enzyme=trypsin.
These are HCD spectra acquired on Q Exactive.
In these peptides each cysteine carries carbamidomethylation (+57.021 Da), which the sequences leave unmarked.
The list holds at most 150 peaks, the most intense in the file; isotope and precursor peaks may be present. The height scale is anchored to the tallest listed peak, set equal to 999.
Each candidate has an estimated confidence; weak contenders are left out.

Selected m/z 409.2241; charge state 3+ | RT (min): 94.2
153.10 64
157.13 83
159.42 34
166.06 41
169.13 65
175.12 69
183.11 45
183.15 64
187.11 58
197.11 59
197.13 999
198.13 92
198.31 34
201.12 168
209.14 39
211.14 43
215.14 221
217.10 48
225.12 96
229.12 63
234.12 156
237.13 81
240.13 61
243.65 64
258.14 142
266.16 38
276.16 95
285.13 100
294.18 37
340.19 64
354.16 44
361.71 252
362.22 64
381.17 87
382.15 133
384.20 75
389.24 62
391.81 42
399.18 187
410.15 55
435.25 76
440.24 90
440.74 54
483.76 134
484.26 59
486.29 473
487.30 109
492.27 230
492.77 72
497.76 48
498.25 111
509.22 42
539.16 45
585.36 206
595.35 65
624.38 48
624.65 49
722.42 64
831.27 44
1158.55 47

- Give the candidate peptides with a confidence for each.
  * EINFHVPLEK	99%

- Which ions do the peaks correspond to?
  y2 at 276.16, y3 at 389.24, y4 at 486.29, y4²⁺ at 243.65, y5 at 585.36, y6 at 722.42, y6²⁺ at 361.71, y7²⁺ at 435.25, y8²⁺ at 492.27, y2-H2O at 258.14, y8-NH3²⁺ at 483.76, b2-H2O at 225.12, a2 at 215.14, int PLE at 340.19, int FHV at 384.20, int NFH at 399.18, int NFHV at 498.25, y6²⁺ iso1 at 362.22, y8-NH3²⁺ iso1 at 484.26, y4 iso1 at 487.30, y8²⁺ iso1 at 492.77

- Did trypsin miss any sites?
  None.